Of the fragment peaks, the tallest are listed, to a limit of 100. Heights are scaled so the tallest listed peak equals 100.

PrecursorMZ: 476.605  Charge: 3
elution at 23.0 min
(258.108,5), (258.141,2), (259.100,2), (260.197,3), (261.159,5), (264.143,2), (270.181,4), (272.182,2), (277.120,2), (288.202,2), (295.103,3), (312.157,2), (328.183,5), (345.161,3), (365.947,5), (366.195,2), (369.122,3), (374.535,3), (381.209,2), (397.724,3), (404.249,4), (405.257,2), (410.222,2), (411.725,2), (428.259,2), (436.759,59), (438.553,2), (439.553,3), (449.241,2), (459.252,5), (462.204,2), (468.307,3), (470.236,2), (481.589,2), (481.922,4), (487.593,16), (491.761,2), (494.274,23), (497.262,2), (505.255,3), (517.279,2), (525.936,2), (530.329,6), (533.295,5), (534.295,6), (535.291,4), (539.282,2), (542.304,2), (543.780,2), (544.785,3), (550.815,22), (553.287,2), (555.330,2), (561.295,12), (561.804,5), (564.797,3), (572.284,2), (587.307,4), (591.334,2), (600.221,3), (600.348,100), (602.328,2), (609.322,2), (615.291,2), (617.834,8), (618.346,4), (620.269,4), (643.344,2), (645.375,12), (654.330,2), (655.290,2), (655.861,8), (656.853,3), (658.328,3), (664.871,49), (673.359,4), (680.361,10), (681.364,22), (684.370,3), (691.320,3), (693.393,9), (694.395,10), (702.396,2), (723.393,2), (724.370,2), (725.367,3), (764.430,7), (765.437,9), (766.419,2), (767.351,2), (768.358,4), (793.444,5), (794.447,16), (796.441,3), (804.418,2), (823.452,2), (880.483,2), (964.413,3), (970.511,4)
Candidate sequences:
- VEVIDARPPYLR | secure
PTMs: none
Molecular formula: C65H106N18O18
Explained intensity: 48%
Backbone bonds with an ion: 8 of 11
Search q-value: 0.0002
Protein's organism: Myxococcus xanthus
Precursor neutral mass: 1426.793 Da
Fragment ions:
mz,ion
288.202,y2
328.183,b3
436.759,y7(2+)
494.274,y8(2+)
542.304,y9-17(2+)
550.815,y9(2+)
561.804,b10-18(2+)
600.348,y10(2+)
609.322,b6-18
618.346,b11-18(2+)
645.375,y5
655.861,y11-18(2+)
664.871,y11(2+)
766.419,b7-17
880.483,b8
970.511,y8-17
Another precursor seems to contribute: GVIFEGSLK, charge 2, m/z 475.27; its peaks: y2 260.197, b3 270.181, y4 404.249, y5 533.295, y6 680.361, y7 793.444

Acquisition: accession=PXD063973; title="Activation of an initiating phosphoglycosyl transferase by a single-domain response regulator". Material from Myxococcus xanthus DK 1622 was analysed. The proteins had been digested by trypsin. Spectra from Orbitrap Exploris 480, fragmentation method HCD.